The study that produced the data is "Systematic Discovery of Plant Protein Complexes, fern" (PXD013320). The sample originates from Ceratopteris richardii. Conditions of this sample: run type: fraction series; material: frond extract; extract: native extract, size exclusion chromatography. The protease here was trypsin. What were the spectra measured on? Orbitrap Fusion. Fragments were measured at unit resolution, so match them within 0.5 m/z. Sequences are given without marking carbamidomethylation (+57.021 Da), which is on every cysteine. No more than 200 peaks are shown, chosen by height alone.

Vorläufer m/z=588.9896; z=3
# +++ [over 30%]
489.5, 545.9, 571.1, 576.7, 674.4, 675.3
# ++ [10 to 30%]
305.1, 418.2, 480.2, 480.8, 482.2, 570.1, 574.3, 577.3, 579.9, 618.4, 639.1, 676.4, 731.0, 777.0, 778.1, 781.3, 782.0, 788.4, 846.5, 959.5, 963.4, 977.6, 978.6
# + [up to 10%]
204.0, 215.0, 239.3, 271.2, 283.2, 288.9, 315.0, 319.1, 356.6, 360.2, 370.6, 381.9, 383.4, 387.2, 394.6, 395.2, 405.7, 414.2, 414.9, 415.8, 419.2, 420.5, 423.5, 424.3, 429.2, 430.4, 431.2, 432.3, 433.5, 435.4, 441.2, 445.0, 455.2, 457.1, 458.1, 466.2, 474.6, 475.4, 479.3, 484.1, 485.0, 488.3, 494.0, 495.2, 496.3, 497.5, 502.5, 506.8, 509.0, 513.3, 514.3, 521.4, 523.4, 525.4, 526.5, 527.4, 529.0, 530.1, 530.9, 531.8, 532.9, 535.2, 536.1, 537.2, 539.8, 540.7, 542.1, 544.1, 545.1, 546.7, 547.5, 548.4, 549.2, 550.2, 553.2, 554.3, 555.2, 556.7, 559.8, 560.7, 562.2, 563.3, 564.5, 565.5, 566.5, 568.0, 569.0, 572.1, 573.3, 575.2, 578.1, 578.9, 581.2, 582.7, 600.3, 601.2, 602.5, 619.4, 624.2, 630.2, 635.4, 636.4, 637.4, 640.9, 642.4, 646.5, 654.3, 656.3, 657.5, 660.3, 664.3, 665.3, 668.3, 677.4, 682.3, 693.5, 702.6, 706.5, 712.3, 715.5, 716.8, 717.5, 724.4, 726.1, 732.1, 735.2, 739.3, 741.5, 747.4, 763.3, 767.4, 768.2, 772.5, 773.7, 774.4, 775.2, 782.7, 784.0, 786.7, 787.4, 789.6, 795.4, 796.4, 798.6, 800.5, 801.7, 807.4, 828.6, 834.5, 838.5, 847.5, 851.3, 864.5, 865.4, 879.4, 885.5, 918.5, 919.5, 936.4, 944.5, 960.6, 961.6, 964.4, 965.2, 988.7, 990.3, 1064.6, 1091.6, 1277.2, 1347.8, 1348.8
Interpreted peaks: 204.0: y2+ +GK; 305.1: y3+ +T; 418.2: y4+ +I; 618.4: y6+ +EA; 675.3: y7+ +G; 788.4: y8+ +L; 431.2: b4+; 488.3: b5+ +G; 635.4: b6+ +F; 864.5: b9+ +AAS; 977.6: b10+ +I; 545.9: b11++ +L; 574.3: b12++ +G; 639.1: b13++ +E; 674.4: b14++ +A; 731.0: b15++ +I; 781.3: b16++ +T; 846.5: b9-H2O+; 959.5: b10-H2O+; 480.2: b10-H2O++; 489.5: b10++ or y5+; 676.4: y7+ isotope; 789.6: y8+ isotope; 847.5: b9-H2O+ isotope; 960.6: b10-H2O+ isotope
Candidate: VAM(ox)LGFAASILGEAITGK
Reliability: 99%
Close rivals: none close
Molecular formula: C79H133N19O24S
Calculated mass: 1763.9492 Da
Share of listed intensity explained: 42%
Bond coverage: 11 of 17
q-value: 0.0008
Species: Ceratopteris richardii